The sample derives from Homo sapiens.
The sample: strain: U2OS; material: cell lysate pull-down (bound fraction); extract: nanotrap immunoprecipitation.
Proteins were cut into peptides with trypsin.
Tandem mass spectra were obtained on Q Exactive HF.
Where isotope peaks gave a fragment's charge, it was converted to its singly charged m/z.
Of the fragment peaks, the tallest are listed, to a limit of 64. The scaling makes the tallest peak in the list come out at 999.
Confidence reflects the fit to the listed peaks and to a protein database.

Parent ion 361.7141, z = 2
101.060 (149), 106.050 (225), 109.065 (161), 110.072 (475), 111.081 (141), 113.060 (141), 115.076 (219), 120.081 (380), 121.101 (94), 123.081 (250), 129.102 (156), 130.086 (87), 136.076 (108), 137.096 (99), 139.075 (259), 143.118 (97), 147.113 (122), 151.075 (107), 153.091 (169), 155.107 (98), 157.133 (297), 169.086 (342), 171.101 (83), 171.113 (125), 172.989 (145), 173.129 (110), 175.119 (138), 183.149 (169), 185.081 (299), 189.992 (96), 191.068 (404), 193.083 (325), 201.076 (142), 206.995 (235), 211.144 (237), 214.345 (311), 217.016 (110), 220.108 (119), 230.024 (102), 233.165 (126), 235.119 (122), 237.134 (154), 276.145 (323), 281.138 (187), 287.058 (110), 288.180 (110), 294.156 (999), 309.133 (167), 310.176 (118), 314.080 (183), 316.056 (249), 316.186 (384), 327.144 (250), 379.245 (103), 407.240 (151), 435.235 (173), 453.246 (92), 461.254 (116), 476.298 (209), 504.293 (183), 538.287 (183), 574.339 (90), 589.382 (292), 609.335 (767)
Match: LGVHPLS
Confidence in the match: 99%
Molecular formula: C33H55N9O9
Monoisotopic mass: 721.4123 Da
Share of listed intensity explained: 30%
Bonds covered: 6 of 6
Protein's organism: Homo sapiens
Precursor neutral mass: 721.414 Da
Specificity: one end was not made by the enzyme
Fragment ions: 106.050 is y1; 110.072 is immonium H; 143.118 is a2; 171.113 is b2; 294.156 is internal-GVH; 316.186 is y3; 379.245 is a4; 407.240 is b4; 435.235 is y4-H2O; 453.246 is y4; 476.298 is a5; 504.293 is b5; 609.335 is y6